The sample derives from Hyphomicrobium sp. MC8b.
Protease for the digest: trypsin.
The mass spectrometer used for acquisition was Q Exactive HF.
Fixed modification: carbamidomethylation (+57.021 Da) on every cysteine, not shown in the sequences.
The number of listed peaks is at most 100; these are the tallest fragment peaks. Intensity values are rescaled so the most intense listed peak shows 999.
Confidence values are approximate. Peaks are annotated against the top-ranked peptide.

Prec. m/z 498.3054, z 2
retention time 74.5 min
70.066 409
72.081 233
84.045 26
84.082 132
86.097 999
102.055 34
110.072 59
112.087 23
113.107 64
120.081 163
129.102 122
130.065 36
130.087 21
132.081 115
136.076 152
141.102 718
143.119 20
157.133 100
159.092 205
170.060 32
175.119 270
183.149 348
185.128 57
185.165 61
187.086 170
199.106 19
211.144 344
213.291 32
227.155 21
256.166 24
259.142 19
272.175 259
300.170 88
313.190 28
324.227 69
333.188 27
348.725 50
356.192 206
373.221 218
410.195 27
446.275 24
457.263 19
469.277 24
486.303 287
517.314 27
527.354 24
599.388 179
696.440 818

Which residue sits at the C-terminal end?
R (arginine).

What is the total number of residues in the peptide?
8 residues.

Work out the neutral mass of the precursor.
It is 994.596 Da, since (m/z − 1.00728) × 2 gives that value.

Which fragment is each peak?
immonium P 70.066; immonium L/I 86.097; immonium R-17 112.087; immonium W 159.092; y1 175.119; int PL-28 183.149; int PT 199.106; int PL 211.144; y2-17 259.142; a2 272.175; b2 300.170; int PLL 324.227; y6^2 348.725; y3-17 356.192; y3 373.221; y4-17 469.277; y4 486.303; y5 599.388; y6 696.440

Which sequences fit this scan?
IWPLLPTR
Reliability: 0.98
Other possibilities: none found

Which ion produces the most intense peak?
m/z: 86.097 | Ion: immonium L/I | Description: the immonium ion of leucine or isoleucine